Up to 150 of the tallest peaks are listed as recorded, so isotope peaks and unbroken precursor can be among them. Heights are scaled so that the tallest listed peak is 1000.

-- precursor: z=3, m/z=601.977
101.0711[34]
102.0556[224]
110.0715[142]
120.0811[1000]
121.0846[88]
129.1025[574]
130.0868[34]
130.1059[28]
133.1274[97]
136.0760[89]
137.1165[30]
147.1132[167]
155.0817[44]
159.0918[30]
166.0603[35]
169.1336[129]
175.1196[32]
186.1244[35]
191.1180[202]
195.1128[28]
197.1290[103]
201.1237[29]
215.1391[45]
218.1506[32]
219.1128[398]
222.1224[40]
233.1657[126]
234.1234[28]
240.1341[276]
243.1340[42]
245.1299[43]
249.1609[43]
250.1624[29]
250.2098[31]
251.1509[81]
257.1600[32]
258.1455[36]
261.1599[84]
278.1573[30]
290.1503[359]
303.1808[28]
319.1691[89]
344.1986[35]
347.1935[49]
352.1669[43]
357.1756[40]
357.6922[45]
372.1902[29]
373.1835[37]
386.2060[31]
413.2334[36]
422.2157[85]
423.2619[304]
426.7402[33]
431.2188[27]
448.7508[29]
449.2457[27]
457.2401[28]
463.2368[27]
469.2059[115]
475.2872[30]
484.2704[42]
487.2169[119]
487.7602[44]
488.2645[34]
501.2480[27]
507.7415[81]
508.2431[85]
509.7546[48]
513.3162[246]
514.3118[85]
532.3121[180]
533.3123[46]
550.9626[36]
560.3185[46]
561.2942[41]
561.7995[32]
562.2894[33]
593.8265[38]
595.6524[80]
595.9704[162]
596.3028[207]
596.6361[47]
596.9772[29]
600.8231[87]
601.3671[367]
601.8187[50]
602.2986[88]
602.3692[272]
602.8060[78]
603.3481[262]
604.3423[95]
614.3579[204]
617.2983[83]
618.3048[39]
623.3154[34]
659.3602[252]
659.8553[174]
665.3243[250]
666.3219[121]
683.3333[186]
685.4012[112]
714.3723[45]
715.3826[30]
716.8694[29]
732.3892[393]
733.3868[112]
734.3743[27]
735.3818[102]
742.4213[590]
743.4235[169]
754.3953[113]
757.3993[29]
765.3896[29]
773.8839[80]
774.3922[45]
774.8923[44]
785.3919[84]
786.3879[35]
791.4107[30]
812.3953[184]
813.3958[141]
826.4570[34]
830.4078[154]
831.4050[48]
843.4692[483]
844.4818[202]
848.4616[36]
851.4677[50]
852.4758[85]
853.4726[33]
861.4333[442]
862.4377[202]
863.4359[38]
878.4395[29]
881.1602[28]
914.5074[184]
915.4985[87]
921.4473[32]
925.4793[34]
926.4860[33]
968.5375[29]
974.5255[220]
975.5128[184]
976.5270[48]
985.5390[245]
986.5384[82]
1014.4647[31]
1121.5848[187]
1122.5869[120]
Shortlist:
1. EKNDPVFLEEAGKAEK - 0.99
PTMs: none
Monoisotopic mass: 1802.9050 Da
Backbone bonds with an ion: 11 of 15
From protein: Fanconi anemia group J protein (BRIP1, Q9BX63)
Neutral mass: 1802.909 Da
Order not shown by the fragments: E1-K2, P5-V6, E10-A11, A14-E15
Ion assignments: immonium F = 120.08; y1-H2O = 129.10; y8 = 861.43; y7 = 732.39; b2-H2O = 240.13; y12++ = 659.36; b12++ = 665.32; a1 = 102.06; y9 = 974.53; precursor-NH3+++ = 596.30; y8 isotope = 862.44; y10 = 1121.58; b6 = 683.33; b7-H2O = 812.40; y5 = 532.31; y1 = 147.11; precursor-H2O+++ = 595.97; b7 = 830.41; b7-H2O isotope = 813.40; internal PV-CO = 169.13; internal FL-CO = 233.17; y10 isotope = 1122.59; b4 = 487.22; b4-H2O = 469.21; y7 isotope = 733.39; internal PV = 197.13; immonium F isotope = 121.08; y8-H2O++ = 422.22; internal FL = 261.16; y14++ = 773.88; y3 = 347.19; b7 isotope = 831.41; precursor-NH3+++ isotope = 596.64; y5 isotope = 533.31; internal LE-CO = 215.14; y7-H2O = 714.37; y14++ isotope = 774.39; y7-H2O++ = 357.69; y9++ = 487.76; y14++ 2nd isotope = 774.89; internal LE = 243.13; y10++ = 561.29; y8 2nd isotope = 863.44; b2 = 258.15; a3 = 344.20; internal GK = 186.12; y1-NH3 = 130.09; y9++ isotope = 488.26; b8-H2O = 925.48; b8-H2O isotope = 926.49; y10++ isotope = 561.80; internal AGK = 257.16; internal EAGK = 386.21; y4 = 475.29; y14-NH3++ = 765.39; y13++ = 716.87; b3 = 372.19; y1-H2O isotope = 130.11; b8-H2O++ = 463.24; y8++ = 431.22

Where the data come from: The sample was sourced from Homo sapiens. Sample conditions: extract: whole proteome; method: triplex SILAC (light/medium/heavy), basic reversed-phase fractionation, Q Exactive; silac mix: light DMSO, medium lenalidomide 1 uM, heavy lenalidomide 10 uM; fraction: 09. Proteins were digested with trypsin. Fragmentation method: HCD.